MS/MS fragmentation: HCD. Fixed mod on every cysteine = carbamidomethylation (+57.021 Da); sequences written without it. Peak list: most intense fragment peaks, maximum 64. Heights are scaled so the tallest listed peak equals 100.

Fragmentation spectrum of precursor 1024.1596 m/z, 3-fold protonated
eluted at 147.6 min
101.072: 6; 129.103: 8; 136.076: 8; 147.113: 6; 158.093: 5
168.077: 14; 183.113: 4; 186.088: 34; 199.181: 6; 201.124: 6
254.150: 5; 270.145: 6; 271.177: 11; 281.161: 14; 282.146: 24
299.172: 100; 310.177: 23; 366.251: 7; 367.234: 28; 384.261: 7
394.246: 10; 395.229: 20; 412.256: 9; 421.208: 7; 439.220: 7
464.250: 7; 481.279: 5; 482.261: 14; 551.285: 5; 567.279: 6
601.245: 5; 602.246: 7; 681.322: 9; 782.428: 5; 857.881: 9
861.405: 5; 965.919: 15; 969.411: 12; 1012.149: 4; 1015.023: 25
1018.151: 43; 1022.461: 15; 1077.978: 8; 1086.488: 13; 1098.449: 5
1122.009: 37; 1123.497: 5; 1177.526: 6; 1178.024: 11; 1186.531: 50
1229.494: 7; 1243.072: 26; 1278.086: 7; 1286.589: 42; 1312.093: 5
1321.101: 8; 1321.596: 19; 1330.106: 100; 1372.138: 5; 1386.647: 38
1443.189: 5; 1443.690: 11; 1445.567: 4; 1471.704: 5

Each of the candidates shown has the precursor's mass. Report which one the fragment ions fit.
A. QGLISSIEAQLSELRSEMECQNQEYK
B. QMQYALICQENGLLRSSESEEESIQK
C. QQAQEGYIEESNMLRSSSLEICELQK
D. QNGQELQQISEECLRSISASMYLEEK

It is A, QGLISSIEAQLSELRSEMECQNQEYK.

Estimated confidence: high
Peak labels:
y1	147.113
y2	310.177
y3	439.220
y4	567.279
y5	681.322
y7	969.411
y8	1098.449
y9	1229.494
y11	1445.567
y13²⁺	857.881
y15²⁺	965.919
y16²⁺	1022.461
y17²⁺	1086.488
y18²⁺	1122.009
y19²⁺	1186.531
y20²⁺	1243.072
y21²⁺	1286.589
y22²⁺	1330.106
y23²⁺	1386.647
y24²⁺	1443.189
y25²⁺	1471.704
b2	186.088
b3	299.172
b4	412.256
y1-H2O	129.103
y3-H2O	421.208
y17-NH3²⁺	1077.978
y19-H2O²⁺	1177.526
y19-NH3²⁺	1178.024
y21-NH3²⁺	1278.086
y22-H2O²⁺	1321.101
y22-NH3²⁺	1321.596
b2-H2O	168.077
b3-H2O	281.161
b3-NH3	282.146
b4-H2O	394.246
b4-NH3	395.229
b5-H2O	481.279
b5-NH3	482.261
b24-H2O²⁺	1372.138
a1	101.072
a2	158.093
a3	271.177
a4	384.261
parent-H2O³⁺	1018.151
internal-IS-H2O	183.113
internal-IS	201.124
immonium Y	136.076
y24²⁺ 13C	1443.690